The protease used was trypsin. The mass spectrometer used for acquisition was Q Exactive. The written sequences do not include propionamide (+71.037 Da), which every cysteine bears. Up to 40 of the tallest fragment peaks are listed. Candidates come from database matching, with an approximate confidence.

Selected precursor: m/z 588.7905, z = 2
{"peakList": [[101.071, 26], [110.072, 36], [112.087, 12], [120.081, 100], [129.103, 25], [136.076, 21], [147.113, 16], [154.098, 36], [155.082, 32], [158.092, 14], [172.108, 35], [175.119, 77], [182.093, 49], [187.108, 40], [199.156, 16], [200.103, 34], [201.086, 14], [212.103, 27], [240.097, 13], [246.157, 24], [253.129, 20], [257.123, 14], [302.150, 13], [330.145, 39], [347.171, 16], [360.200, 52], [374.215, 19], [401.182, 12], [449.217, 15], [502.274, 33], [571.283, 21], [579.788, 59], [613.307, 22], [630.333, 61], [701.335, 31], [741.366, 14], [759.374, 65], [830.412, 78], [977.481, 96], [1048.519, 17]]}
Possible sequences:
#1 QAFAEQQQAR (secure, 99%)
Modifications: none
Monoisotopic mass: 1175.5683 Da
Precursor error: -1.6 ppm
Matched intensity: 69%
Bonds covered: 9 of 9
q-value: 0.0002
Measured neutral mass: 1175.566 Da
Assigned peaks:
101.071	a1
112.087	imm. R-NH3
120.081	imm. F
158.092	y1-NH3
172.108	a2
175.119	y1
182.093	b2-H2O
200.103	b2
201.086	internal AE
246.157	y2
257.123	internal QQ
330.145	b3-NH3
347.171	b3
374.215	y3
401.182	b4-NH3
502.274	y4
579.788	p-H2O++
613.307	y5-NH3
630.333	y5
741.366	y6-H2O
759.374	y6
830.412	y7
977.481	y8
1048.519	y9